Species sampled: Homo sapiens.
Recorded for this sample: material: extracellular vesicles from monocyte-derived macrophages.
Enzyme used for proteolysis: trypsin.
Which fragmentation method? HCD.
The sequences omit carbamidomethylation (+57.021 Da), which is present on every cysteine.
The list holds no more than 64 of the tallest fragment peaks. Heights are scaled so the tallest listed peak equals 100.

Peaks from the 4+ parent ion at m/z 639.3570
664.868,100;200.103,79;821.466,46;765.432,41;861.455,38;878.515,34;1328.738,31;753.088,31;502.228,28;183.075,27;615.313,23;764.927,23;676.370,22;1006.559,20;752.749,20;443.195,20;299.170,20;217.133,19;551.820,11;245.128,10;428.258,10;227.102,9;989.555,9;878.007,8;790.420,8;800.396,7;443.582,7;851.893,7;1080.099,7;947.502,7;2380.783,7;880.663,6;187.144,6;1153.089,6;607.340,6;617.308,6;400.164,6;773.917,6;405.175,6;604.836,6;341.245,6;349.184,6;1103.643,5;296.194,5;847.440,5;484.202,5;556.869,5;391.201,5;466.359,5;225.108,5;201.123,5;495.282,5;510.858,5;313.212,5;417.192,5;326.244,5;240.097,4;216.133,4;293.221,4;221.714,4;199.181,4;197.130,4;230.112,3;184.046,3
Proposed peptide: AQVPFEQILSLPELKANPFKER
Estimated probability: 99%
Mods: none | Chemical formula: C118H188N30O33 | Calculated monoisotopic mass: 2553.3955 Da | Mass error: +1.3 ppm | Matched intensity: 75% | Protein match: Calcium and integrin-binding protein 1 (CIB1, Q99828) | Position in protein: 51-72
Fragment ions:
664.868,100 y11²⁺;200.103,79 b2;821.466,46 y14²⁺;765.432,41 y13²⁺ isotope;861.455,38 y7;878.515,34 ?;1328.738,31 y11;753.088,31 y19³⁺ isotope;502.228,28 internal PFEQ;183.075,27 b2-NH3;615.313,23 internal PFEQI;764.927,23 y13²⁺;676.370,22 y5;1006.559,20 y17²⁺;752.749,20 y19³⁺;443.195,20 ?;299.170,20 b3;217.133,19 internal PF-CO;551.820,11 y9²⁺;245.128,10 internal PF;428.258,10 ?;227.102,9 internal PE;989.555,9 y8;878.007,8 y15²⁺;790.420,8 y6;800.396,7 b7;443.582,7 y11³⁺;851.893,7 ?;1080.099,7 y18²⁺;947.502,7 ?;2380.783,7 ?;880.663,6 ?;187.144,6 ?;1153.089,6 ?;607.340,6 y10-H2O²⁺;617.308,6 ?;400.164,6 ?;773.917,6 ?;405.175,6 internal FEQ;604.836,6 ?;341.245,6 ?;349.184,6 ?;1103.643,5 ?;296.194,5 ?;847.440,5 ?;484.202,5 ?;556.869,5 ?;391.201,5 ?;466.359,5 ?;225.108,5 ?;201.123,5 internal LS;495.282,5 y8²⁺;510.858,5 ?;313.212,5 ?;417.192,5 ?;326.244,5 ?;240.097,4 ?;216.133,4 ?;293.221,4 ?;221.714,4 ?;199.181,4 ?;197.130,4 internal VP;230.112,3 ?;184.046,3 ?